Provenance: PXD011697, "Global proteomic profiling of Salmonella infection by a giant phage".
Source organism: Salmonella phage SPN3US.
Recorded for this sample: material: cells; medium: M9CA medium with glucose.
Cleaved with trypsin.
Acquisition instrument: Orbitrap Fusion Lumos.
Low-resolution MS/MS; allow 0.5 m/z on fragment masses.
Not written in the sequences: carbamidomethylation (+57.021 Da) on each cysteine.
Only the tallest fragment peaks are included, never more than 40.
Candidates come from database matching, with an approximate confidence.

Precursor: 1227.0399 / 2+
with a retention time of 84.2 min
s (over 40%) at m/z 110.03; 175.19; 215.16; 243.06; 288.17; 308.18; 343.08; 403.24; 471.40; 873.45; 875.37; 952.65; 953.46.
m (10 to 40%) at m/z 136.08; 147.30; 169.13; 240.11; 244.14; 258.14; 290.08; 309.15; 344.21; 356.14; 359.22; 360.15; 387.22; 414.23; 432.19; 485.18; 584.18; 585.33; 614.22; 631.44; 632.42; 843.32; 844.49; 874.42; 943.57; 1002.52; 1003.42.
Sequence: AVHYLCDESSDWFPDLDDIR, probability 0.90
Theoretical neutral mass: 2452.0641 Da; Share of listed intensity explained: 33%; Bonds covered: 8 of 19; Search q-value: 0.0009
Peaks accounted for: {"110.03": "imm(H)", "136.08": "imm(Y)", "175.19": "y_1+", "288.17": "y_2+", "290.08": "b_3-H2O+", "308.18": "b_3+", "403.24": "y_3+", "471.40": "b_4+", "584.18": "b_5+", "631.44": "y_5+", "843.32": "y_7+"}